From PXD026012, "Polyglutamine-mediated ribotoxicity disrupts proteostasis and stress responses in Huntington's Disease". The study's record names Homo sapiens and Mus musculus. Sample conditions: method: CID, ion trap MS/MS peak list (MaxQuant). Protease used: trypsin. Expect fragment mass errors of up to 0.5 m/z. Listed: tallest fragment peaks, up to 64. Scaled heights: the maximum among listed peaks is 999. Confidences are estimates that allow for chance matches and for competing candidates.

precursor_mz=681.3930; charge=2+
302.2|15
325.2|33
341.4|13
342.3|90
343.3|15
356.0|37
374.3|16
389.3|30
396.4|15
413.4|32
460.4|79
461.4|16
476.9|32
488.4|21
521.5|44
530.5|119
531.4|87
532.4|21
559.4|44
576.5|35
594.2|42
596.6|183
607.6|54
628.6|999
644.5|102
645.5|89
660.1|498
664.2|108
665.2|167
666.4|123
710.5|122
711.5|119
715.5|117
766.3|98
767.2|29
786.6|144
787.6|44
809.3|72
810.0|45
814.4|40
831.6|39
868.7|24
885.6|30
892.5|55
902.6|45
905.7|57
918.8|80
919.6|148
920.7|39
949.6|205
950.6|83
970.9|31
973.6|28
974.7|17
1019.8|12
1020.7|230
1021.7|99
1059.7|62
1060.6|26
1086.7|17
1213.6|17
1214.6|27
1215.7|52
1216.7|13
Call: FKRVEEAILEK
Chance of being right: 85%
Other candidates: something unlisted [15%]
PTMs: none
Molecular formula: C62H104N16O18
Calculated mass: 1360.7715 Da
Error: -0.0 ppm
Intensity explained: 14%
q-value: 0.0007
Protein match: Coiled-coil domain-containing protein 127 (CCDC127, Q96BQ5)
Protein positions: 250-260
Taxon: Homo sapiens
Fragment annotation: 660.1 b5, 1215.7 b10, 814.4 y7-NH3, 831.6 y7, 389.3 y3, 973.6 b8, 1214.6 y10, 974.7 b8 M+1, 1216.7 b10 M+1